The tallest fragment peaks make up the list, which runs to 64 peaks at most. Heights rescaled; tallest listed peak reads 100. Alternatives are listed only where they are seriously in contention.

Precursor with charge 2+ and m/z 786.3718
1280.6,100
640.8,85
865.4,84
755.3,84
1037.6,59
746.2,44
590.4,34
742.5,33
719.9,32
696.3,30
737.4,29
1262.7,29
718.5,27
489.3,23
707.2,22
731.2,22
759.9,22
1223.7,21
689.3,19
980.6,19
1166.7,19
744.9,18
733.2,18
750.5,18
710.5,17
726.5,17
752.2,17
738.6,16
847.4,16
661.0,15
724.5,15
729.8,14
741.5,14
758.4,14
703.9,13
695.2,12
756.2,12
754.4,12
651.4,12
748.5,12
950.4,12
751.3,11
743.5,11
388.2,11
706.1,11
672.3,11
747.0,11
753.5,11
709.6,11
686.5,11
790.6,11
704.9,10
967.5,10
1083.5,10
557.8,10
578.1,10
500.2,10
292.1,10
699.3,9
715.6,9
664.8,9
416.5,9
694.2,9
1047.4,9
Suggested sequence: YQGGEGDFKTTGPSK
Reliability: 0.99
Runners-up: none
Calculated monoisotopic mass: 1570.7264 Da
Precursor error: +1.7 ppm
Explained intensity: 42%
Bonds covered: 9 of 14
Matched peaks: 292.1 b2, 388.2 b4-H2O or y4, 489.3 y5, 590.4 y6, 640.8 y13^2, 689.3 b7-H2O, 707.2 b7, 718.5 y7, 865.4 y8, 980.6 y9, 1037.6 y10, 1083.5 b10, 1166.7 y11, 1223.7 y12, 1262.7 y13-H2O, 1280.6 y13

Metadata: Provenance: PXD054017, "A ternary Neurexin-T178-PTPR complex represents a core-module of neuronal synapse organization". Species in the dataset: Mus musculus and Rattus norvegicus. Experimental condition: material: brain membrane fraction; treatment: affinity purification with anti-NRX1-3; method: Orbitrap Elite, CID top10. Proteins were cut into peptides with trypsin. The spectra were recorded with CID fragmentation. Fragment tolerance: 0.5 m/z.